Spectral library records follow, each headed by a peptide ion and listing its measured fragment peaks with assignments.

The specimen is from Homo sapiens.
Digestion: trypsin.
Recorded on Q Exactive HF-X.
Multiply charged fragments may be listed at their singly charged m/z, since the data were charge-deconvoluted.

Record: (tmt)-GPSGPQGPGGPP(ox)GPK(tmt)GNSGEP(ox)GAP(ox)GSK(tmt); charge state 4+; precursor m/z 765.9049
BEGIN PEAKS
143.081 (3) int. P(ox)G-CO
155.081 (4) int. GP
171.076 (14) int. P(ox)G
212.103 (6) int. GPG
214.118 (3)
226.119 (2) int. PQ
230.170 (10) intact tag
242.113 (11) int. PSG
269.124 (3) int. GPGG
287.192 (2) b1+
376.276 (6) y1+
463.307 (7) y2+
471.276 (5) b3+
473.751 (4)
502.261 (2) y8++
510.287 (3) b4-H2O+
520.329 (11) y3+
528.298 (17) b4+
615.365 (4) y4-H2O+
632.374 (2)
633.377 (100) y4+
642.377 (3)
704.413 (5) y5+
725.413 (5) a6+
753.409 (22) b6+
761.437 (4) y6+
782.436 (2) a7+
793.403 (6) b7-NH3+
810.430 (28) b7+
874.482 (31) y7+
907.483 (3) b8+
947.479 (3) b9-NH3+
964.505 (9) b9+
993.531 (3) a10+
1021.526 (25) b10+
1040.548 (2) y18-NH3++
1069.547 (7)
1138.605 (4)
1166.599 (14)
1310.653 (2)
1336.668 (3)
1372.696 (2)
1379.711 (6)
1407.707 (6)
1434.715 (2)
1513.799 (4)
1530.823 (35)
1742.957 (3) b15+
1772.953 (5) y14+
1829.976 (6) y15+
1883.953 (2)
1914.020 (3) b17+
1943.022 (18) y16+
2022.059 (3) y17-H2O+
2040.074 (37) y17+
2058.075 (4) b19+
2097.097 (3) y18+
2159.122 (11) a20+
2169.096 (3) b20-H2O+
2187.119 (22) b20+
2251.172 (6) y20+
2357.188 (4) b22+
2400.230 (5) a23+
2428.226 (3) b23+
END PEAKS
Estimated confidence: 0.85

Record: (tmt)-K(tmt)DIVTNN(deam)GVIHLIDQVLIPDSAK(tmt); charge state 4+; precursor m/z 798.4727
BEGIN PEAKS
101.071 (2) immonium Q
110.071 (30) immonium H
120.081 (3)
136.076 (3)
159.092 (2)
175.119 (2)
210.025 (2)
212.103 (3)
213.087 (3) int. PD
223.155 (2) int. IH-CO
227.176 (1) int. LI
230.170 (14) intact tag
244.092 (2) int. DQ
248.180 (3)
251.150 (4) int. IH
264.153 (4)
325.187 (1) y4++
343.161 (1) int. DQV
364.234 (1) int. IHL
376.275 (14) y1+
447.313 (5) y2+
479.261 (3) int. HLID
534.345 (29) y3+
574.861 (1)
607.319 (2)
649.371 (9) y4+
700.911 (22) b9++
702.454 (15) b2+
728.412 (2) y5-H2O+
746.424 (100) y5+
748.942 (2) b10-NH3++
815.539 (4) b3+
859.508 (11) y6+
876.488 (2)
914.606 (5) b4+
972.592 (9) y7+
1015.657 (2) b5+
1129.698 (6) b6+
1170.668 (2)
1244.724 (26) b7+
1301.746 (18) b8+
1372.821 (6) a9+
1400.807 (2) b9+
1485.904 (4) a10+
1513.898 (73) b10+
1596.961 (4)
1607.969 (2)
1622.961 (5) a11+
1650.956 (97) b11+
1736.046 (3) a12+
1764.041 (46) b12+
1850.132 (2)
1877.129 (2) b13+
1878.127 (20)
1992.152 (85) b14+
2009.177 (33)
2092.216 (11) a15+
2101.216 (22)
2120.210 (64) b15+
2174.276 (6)
2191.284 (8) a16+
2219.276 (13) b16+
2394.369 (2)
2438.399 (1)
END PEAKS
Estimated confidence: 0.98